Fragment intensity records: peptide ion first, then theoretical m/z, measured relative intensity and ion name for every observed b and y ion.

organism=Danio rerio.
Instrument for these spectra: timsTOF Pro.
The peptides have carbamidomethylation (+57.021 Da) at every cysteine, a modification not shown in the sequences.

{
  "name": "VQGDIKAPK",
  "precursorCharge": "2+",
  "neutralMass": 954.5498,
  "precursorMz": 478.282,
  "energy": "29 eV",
  "ions": [[228.134, 410, "b(2)"], [244.166, 1394, "y(2)"], [315.203, 3237, "y(3)"], [400.183, 1476, "b(4)"], [443.298, 574, "y(4)"], [556.382, 4138, "y(5)"], [641.362, 1598, "b(6)"], [671.409, 2131, "y(6)"], [712.399, 451, "b(7)"], [728.430, 10000, "y(7)"], [856.489, 3157, "y(8)"]]
}

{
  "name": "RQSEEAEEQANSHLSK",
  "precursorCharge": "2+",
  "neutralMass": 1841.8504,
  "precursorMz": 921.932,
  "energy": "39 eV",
  "ions": [[347.229, 9165, "y(3)"], [484.288, 6040, "y(4)"], [501.242, 10000, "b(4)"], [630.284, 2084, "b(5)"], [685.363, 2500, "y(6)"], [830.364, 9790, "b(7)"], [959.406, 9375, "b(8)"], [1087.465, 1875, "b(9)"]]
}

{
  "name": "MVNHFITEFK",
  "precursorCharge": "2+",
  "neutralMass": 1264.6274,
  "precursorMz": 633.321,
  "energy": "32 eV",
  "ions": [[231.116, 6196, "b(2)"], [294.181, 5654, "y(2)"], [345.159, 978, "b(3)"], [423.224, 4673, "y(3)"], [482.218, 5435, "b(4)"], [524.271, 4131, "y(4)"], [629.286, 8477, "b(5)"], [637.356, 8589, "y(5)"], [742.370, 5435, "b(6)"], [784.424, 1087, "y(6)"], [843.418, 5654, "b(7)"], [921.483, 6411, "y(7)"], [972.461, 3696, "b(8)"], [1035.526, 10000, "y(8)"], [1119.529, 6523, "b(9)"], [1134.594, 1087, "y(9)"]]
}

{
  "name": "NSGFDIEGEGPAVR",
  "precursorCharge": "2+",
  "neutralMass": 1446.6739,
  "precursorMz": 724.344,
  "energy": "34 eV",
  "ions": [[202.082, 4509, "b(2)"], [259.104, 1721, "b(3)"], [274.187, 2788, "y(2)"], [345.224, 3279, "y(3)"], [406.172, 5737, "b(4)"], [442.277, 6313, "y(4)"], [499.299, 3525, "y(5)"], [521.199, 5410, "b(5)"], [628.341, 1803, "y(6)"], [634.283, 10000, "b(6)"], [685.363, 2131, "y(7)"], [763.326, 901, "b(7)"], [814.405, 9673, "y(8)"], [927.489, 2705, "y(9)"], [949.390, 738, "b(9)"], [1006.411, 2213, "b(10)"], [1042.516, 2622, "y(10)"], [1189.585, 2131, "y(11)"]]
}

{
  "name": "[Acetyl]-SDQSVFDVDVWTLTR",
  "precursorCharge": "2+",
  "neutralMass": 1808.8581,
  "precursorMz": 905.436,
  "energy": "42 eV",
  "ions": [[373.135, 10000, "b(3)"], [460.167, 6934, "b(4)"], [490.298, 4033, "y(4)"], [559.236, 9355, "b(5)"], [676.378, 5322, "y(5)"], [775.446, 1451, "y(6)"], [890.473, 5645, "y(7)"], [989.541, 3225, "y(8)"], [1104.568, 4194, "y(9)"]]
}

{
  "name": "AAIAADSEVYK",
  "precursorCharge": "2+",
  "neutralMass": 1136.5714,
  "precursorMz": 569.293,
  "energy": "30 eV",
  "ions": [[256.166, 2830, "b(3)"], [310.176, 4341, "y(2)"], [327.203, 3584, "b(4)"], [398.240, 6982, "b(5)"], [409.245, 4150, "y(3)"], [513.267, 3584, "b(6)"], [538.287, 3584, "y(4)"], [625.319, 5190, "y(5)"], [729.341, 1981, "b(8)"], [740.346, 5757, "y(6)"], [811.383, 2737, "y(7)"], [882.420, 10000, "y(8)"], [991.473, 3113, "b(10)"], [995.504, 6885, "y(9)"]]
}

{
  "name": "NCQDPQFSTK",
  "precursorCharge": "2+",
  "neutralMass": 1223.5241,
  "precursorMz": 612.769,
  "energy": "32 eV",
  "ions": [[275.081, 4656, "b(2)"], [335.193, 6294, "y(3)"], [403.139, 4138, "b(3)"], [482.261, 10000, "y(4)"], [518.166, 1982, "b(4)"], [610.320, 776, "y(5)"], [707.372, 7759, "y(6)"], [743.278, 1638, "b(6)"], [822.399, 3276, "y(7)"], [890.346, 2759, "b(7)"], [950.458, 3879, "y(8)"], [1110.488, 2156, "y(9)"]]
}

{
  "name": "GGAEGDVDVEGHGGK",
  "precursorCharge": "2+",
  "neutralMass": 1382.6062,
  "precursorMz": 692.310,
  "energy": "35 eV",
  "ions": [[261.156, 3789, "y(3)"], [315.130, 6665, "b(4)"], [398.215, 4849, "y(4)"], [455.236, 10000, "y(5)"], [487.178, 6816, "b(6)"], [584.279, 3635, "y(6)"], [586.247, 7422, "b(7)"], [683.347, 5303, "y(7)"], [701.274, 3789, "b(8)"], [798.374, 6816, "y(8)"], [800.342, 3030, "b(9)"], [897.442, 6211, "y(9)"], [1012.469, 3940, "y(10)"], [1069.491, 6968, "y(11)"], [1123.465, 4849, "b(12)"], [1198.533, 3789, "y(12)"]]
}